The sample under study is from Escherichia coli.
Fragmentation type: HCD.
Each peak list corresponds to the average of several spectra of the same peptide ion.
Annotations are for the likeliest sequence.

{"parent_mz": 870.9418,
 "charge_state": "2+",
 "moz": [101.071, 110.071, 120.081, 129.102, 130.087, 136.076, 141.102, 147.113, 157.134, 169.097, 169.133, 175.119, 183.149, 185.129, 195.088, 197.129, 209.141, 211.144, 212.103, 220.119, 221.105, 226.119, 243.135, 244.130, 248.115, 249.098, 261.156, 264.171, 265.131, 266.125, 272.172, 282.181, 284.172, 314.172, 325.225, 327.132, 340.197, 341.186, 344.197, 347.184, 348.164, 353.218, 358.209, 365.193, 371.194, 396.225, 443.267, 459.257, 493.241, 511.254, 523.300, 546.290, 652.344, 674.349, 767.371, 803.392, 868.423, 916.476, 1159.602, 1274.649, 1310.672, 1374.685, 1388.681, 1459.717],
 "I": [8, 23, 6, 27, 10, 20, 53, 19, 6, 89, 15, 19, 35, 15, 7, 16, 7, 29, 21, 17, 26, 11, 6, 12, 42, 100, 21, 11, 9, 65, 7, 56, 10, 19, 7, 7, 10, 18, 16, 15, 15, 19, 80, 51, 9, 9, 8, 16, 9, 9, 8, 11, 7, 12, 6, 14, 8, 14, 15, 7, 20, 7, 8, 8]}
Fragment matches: 147.113 = y1; 261.156 = y2; 358.209 = y3; 459.257 = y4; 546.290 = y5; 674.349 = y6; 803.392 = y7; 916.476 = y8; 1159.602 = y11; 1388.681 = y13; 1459.717 = y14; 169.097 = b2; 282.181 = b3; 353.218 = b4; 129.102 = y1-H2O; 130.087 = y1-NH3; 244.130 = y2-NH3; 340.197 = y3-H2O; 341.186 = y3-NH3; 264.171 = b3-H2O; 141.102 = a2; 325.225 = a4; 371.194 = int(LEQ); 396.225 = int(PLAN); 511.254 = int(PLANN[Deamidated]); 101.071 = immonium Q
Proposed peptides:
- APLANN[Deamidated]GSVLEQSTPNK - highly likely
Modifications: deamidation on N6; Elemental formula: C73H121N21O28; Order not fixed by the main ion series: A1-P2, N5-N6, G7-V9